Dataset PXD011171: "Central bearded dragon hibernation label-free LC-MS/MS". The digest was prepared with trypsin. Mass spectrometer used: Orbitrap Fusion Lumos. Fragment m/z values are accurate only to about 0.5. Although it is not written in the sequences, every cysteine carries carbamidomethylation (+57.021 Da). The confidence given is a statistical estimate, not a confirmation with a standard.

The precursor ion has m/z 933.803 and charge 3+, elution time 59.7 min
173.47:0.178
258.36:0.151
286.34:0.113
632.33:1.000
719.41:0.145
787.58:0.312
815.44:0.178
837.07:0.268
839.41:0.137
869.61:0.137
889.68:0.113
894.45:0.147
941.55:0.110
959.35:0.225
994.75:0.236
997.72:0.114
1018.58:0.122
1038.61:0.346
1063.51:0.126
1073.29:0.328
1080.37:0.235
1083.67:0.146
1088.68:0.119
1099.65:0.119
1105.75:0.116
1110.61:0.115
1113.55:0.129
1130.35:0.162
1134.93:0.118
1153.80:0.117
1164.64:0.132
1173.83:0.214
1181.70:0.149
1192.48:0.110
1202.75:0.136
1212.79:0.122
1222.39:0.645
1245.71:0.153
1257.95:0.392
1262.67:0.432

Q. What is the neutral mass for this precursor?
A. M = (m/z − 1.00728) × 3 = 2798.387 Da.

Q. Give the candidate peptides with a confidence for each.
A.
  WVAPSLASAEDVPVDPFEERAISSAR, probability 0.99

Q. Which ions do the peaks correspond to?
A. 889.68: y8, 1018.58: y9 +E, 1262.67: y11 +PF, 787.58: y14^2 +PVD, 837.07: y15^2 +V, 894.45: y16^2 +D, 959.35: y17^2 +E, 994.75: y18^2 +A, 1073.29: y20^2 +AS, 1130.35: y21^2 +L, 1173.83: y22^2 +S, 1222.39: y23^2 +P, 815.44: y23^3, 1257.95: y24^2 +A, 286.34: b2 +WV, 1245.71: y11-NH3, 1164.64: y22-H2O^2, 1181.70: b22-H2O^2

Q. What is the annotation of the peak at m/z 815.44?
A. That's y23^3 at m/z 815.44, in other words the last 23 residues (PSLASAEDVPVDPFEERAISSAR), charge 3+.